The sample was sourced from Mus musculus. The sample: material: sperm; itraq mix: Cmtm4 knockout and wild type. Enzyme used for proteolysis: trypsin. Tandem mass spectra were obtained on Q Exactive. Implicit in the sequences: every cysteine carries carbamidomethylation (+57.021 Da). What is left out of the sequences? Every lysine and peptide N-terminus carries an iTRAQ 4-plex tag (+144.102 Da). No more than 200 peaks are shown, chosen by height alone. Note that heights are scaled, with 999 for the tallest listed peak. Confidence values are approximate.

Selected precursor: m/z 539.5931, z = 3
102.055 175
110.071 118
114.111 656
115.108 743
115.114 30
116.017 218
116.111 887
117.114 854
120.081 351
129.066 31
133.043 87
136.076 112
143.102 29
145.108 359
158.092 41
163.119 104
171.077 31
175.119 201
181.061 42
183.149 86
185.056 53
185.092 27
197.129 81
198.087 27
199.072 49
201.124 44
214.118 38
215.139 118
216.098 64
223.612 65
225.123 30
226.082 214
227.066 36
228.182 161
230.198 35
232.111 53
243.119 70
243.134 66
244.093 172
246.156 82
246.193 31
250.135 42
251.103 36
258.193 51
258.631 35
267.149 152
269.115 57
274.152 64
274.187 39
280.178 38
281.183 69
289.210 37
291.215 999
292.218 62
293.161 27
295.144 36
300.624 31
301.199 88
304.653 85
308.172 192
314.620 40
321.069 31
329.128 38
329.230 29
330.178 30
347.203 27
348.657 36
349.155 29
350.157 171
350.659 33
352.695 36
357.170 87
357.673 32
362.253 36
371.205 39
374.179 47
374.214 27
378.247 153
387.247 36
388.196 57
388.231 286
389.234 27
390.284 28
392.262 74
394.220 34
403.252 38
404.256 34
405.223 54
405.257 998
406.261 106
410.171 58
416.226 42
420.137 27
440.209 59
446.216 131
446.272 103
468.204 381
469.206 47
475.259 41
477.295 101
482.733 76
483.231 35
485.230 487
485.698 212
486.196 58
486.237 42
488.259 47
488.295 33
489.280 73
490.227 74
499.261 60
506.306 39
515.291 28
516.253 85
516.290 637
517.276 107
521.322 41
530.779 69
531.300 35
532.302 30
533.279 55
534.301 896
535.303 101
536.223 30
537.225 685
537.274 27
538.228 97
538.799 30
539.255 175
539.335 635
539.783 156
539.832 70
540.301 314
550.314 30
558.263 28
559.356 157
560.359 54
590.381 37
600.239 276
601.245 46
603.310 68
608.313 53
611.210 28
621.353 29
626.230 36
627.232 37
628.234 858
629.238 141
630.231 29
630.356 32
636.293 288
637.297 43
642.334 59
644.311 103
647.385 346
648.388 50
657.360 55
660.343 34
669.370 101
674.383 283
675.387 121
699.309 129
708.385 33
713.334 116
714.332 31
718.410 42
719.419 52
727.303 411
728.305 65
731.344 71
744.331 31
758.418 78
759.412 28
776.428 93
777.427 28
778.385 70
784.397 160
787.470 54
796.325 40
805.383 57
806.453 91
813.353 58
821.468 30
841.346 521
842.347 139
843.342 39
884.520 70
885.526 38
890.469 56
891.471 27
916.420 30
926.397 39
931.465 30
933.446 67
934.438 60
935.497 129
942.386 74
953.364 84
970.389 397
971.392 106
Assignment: YCCVNELENK, probability 99%
Mods: only the fixed ones
Formula: C62[13C]6H109N17[15N]2O22S2
Explained intensity: 54%
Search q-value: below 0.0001
Source protein: Beta-defensin 20 (Defb20, Q30KP3)
Protein positions: 51-60
Ion assignments: 291.22 (y1), 405.26 (y2), 534.30 (y3), 116.11 (tag reporter), 628.23 (b3), 117.11 (tag reporter), 115.11 (tag reporter), 114.11 (tag reporter), 516.29 (y3-H2O), 841.35 (b5), 727.30 (b4), 970.39 (b6), 468.20 (b2), 145.11 (cleaved tag), 647.39 (y4), 388.23 (y2-NH3), 600.24 (a3), 226.08 (internal-NE-H2O), 308.17 (b1), 102.06 (imm E), 244.09 (internal-NE), 629.24 (b3 13C), 842.35 (b5 13C), 699.31 (a4), 215.14 (internal-EL-CO), 136.08 (imm Y), 517.28 (y3-NH3), 971.39 (b6 13C), 406.26 (y2 13C), 535.30 (y3 13C), 776.43 (y5), 133.04 (imm C(cam)), 953.36 (b6-NH3), 758.42 (y5-H2O), 243.13 (internal-EL), 728.31 (b4 13C), 216.10 (internal-NE-CO), 292.22 (y1 13C), 440.21 (a2), 813.35 (a5), 890.47 (y6), 648.39 (y4 13C), 469.21 (b2 13C), 601.25 (a3 13C), 274.19 (y1-NH3), 280.18 (a1), 214.12 (internal-VN), 387.25 (y2-H2O), 630.36 (y4-NH3), 321.07 (internal-CC), 115.11 (tag reporter), 225.12 (internal-EL-H2O), 777.43 (y5 13C), 420.14 (internal-CCV), 891.47 (y6 13C), 389.23 (y2-NH3 13C)